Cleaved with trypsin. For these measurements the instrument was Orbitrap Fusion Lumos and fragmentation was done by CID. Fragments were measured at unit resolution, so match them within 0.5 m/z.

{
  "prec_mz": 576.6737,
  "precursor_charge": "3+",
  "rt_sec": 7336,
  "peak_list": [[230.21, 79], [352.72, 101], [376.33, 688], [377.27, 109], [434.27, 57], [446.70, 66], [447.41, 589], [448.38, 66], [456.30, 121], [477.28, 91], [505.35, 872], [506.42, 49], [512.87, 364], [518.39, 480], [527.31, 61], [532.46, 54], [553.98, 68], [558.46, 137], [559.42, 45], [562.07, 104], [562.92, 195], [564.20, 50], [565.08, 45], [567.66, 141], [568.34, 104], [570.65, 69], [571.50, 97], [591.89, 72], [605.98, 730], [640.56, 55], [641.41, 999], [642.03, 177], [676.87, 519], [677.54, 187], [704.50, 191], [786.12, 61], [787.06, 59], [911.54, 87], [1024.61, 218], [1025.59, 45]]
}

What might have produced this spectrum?
#1 [TMT6plex]-ELVPQDLWAAK[TMT6plex] [confident, 99%]

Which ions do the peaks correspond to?
376.33: y1+, 447.41: y2+, 518.39: y3+, 704.50: y4+, 352.72: y4++, 571.50: b3+, 911.54: b6+, 456.30: b6++, 1024.61: b7+, 512.87: b7++, 605.98: b8++, 641.41: b9++, 676.87: b10++, 640.56: a4+, 377.27: y1+ isotope, 448.38: y2+ isotope, 1025.59: b7+ isotope

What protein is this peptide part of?
Integrator complex subunit 10 (INTS10, Q9NVR2), residues 16 to 26.

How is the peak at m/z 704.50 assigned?
The peak at m/z 704.50 comes from y4+, that is, the last 4 residues (WAAK), charge 1+.

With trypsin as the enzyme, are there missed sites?
Count: 0.